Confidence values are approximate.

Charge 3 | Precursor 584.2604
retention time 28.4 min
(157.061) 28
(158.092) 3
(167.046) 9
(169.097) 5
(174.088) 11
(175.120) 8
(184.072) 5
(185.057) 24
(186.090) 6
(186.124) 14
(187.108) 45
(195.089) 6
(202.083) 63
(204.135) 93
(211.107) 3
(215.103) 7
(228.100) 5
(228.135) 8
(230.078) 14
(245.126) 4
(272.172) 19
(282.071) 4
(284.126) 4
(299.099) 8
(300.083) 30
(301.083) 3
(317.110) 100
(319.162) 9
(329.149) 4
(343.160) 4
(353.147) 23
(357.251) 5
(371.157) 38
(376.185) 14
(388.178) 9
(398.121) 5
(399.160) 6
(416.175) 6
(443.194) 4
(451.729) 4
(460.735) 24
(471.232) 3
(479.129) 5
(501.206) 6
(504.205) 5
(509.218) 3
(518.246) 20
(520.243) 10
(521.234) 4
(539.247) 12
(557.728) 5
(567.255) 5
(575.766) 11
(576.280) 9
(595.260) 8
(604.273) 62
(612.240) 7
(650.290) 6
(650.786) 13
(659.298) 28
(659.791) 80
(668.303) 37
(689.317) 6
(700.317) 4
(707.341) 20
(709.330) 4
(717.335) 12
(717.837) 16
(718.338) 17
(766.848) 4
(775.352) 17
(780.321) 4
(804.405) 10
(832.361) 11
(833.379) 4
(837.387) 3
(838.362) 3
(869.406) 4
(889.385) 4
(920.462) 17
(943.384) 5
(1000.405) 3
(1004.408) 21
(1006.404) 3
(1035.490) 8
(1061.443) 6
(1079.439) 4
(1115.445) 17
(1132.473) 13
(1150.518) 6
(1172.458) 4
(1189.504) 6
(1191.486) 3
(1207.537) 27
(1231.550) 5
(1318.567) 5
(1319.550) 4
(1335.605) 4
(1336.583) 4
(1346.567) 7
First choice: SNDVQGDDGRPAYGDGK [99%]
Elemental formula: C70H107N23O30
Mass error: +2.3 ppm
Intensity explained: 66%
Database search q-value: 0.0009
Cleavage: one end was not made by the enzyme
Peak identities:
b3 317.110
y2 204.135
y13-17^2 659.791
b2 202.083
y12^2 604.273
y2-17 187.108
y13^2 668.303
b3-17 300.083
y13-18^2 659.298
y12 1207.537
y9^2 460.735
b2-17 185.057
y10^2 518.246
y7 707.341
y14^2 M+1 718.338
y9 920.462
y15^2 775.352
y14^2 717.837
y4 376.185
int(ND) 230.078
y2-18 186.124
y5 539.247
a2 174.088
y11^2 575.766
y3 319.162
b3-18 299.099
int(VQ) 228.135
y10 1035.490
int(DV) 215.103
b4 416.175
y11 1150.518
y13-17 1318.567
int(PA) 169.097
b2-18 184.072
int(NDV) 329.149
y9-18^2 451.729
y13 1335.605
y14-17^2 709.330
y5-18 521.234
int(DVQ) 343.160

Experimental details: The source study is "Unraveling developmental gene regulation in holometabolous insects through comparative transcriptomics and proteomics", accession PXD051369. Species sampled: Bombyx mori. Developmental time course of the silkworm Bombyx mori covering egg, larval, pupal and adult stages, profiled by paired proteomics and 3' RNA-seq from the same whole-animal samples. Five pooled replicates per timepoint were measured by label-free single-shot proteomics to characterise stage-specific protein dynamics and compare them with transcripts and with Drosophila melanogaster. Conditions of this sample: material: whole animal; time: pupa, day 3 post-pupation; stage: pupa. The peptides result from digestion with trypsin. Mass spectrometer: Orbitrap Exploris 480. Fragmentation method: HCD.